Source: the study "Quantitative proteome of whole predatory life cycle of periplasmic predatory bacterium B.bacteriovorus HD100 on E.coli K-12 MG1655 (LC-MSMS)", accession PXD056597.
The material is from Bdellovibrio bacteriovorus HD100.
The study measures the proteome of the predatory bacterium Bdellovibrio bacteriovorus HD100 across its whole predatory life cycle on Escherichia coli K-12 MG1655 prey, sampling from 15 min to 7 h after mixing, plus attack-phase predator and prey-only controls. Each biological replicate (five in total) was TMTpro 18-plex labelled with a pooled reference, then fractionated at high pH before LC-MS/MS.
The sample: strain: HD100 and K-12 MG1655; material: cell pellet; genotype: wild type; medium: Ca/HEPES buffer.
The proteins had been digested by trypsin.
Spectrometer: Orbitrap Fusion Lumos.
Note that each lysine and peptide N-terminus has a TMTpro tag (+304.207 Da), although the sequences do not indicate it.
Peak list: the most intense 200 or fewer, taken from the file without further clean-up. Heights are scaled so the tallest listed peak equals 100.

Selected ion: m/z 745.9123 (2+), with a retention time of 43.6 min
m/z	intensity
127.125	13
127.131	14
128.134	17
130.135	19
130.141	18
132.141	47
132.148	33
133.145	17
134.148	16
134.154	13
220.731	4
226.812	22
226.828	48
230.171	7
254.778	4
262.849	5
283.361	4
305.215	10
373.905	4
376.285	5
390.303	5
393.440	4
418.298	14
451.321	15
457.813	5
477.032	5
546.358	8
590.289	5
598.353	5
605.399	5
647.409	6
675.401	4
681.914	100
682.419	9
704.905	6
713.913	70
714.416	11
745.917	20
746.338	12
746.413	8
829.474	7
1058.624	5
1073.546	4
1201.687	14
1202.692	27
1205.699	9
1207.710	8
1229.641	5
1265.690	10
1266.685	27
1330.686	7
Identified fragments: 451.321 y1, 598.353 y2, 418.298 b1, 546.358 b2, 675.401 b3, 605.399 y3-CH4SO, 829.474 b5-CH4SO, 390.303 a1, 647.409 a3, 713.913 prec-CH4SO^2+, 745.917 prec^2+, 305.215 tag ion, 127.125 reporter ion, 127.131 reporter ion, 128.134 reporter ion, 130.135 reporter ion, 130.141 reporter ion, 132.141 reporter ion, 132.148 reporter ion, 133.145 reporter ion, 134.148 reporter ion, 134.154 reporter ion, 714.416 prec-CH4SO^2+ M+1, 746.413 prec^2+ M+1
Rank 1: LQEM[Oxidation]AM[Oxidation]K
Conf.: 90%
Modifications: oxidation on M4 and oxidation on M6 | Molecular formula: C51[13C]14H113N11[15N]4O19S2 | Intensity explained: 52% | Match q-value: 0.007 | Source protein: Peptidyl-prolyl cis-trans isomerase (fkpA, Q6MK44) | Residues: 83-89 | Order taken from the database: M4-A5